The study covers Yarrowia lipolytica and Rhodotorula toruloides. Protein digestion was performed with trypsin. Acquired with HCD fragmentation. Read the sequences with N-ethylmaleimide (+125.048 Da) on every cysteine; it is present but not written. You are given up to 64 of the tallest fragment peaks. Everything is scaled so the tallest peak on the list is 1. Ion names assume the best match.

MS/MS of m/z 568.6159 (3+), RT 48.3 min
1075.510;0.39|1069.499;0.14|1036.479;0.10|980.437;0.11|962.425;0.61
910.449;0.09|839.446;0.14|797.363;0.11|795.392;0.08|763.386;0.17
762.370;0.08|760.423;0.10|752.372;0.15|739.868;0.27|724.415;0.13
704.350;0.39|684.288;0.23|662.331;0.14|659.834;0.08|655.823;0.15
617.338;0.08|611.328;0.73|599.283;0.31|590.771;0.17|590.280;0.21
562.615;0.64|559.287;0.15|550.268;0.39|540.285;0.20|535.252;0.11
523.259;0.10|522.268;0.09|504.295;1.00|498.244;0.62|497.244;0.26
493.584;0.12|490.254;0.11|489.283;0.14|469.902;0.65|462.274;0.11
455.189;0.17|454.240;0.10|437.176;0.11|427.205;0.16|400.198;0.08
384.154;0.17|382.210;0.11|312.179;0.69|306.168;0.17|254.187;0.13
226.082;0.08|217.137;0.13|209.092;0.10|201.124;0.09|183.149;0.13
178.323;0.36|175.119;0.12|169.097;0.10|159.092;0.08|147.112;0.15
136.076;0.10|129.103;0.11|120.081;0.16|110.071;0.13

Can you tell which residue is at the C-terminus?
It is arginine (R).

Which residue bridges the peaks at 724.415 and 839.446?
The gap is 115.031, which matches aspartate (D), residue mass 115.027.

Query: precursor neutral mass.
Applying (m/z − 1.00728) × 3 yields 1702.826 Da.

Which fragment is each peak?
- 175.119: y1
- 312.179: y2
- 427.205: y3
- 498.244: y4
- 611.328: y5
- 306.168: y5(2+)
- 724.415: y6
- 839.446: y7
- 1069.499: y9
- 535.252: y9(2+)
- 599.283: y10(2+)
- 655.823: y11(2+)
- 704.350: y12(2+)
- 469.902: y12(3+)
- 739.868: y13(2+)
- 493.584: y13(3+)
- 980.437: b9
- 590.280: y10-18(2+)
- 590.771: y10-17(2+)
- 209.092: b2-17
- 489.283: b5-18
- 617.338: b6-18
- 962.425: b9-18
- 1075.510: b10-18
- 562.615: precursor-18(3+)
- 169.097: internal PA
- 684.288: internal PIQDDD
- 110.071: imm(H)

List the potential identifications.
QPAPIQDDDILADHR 99%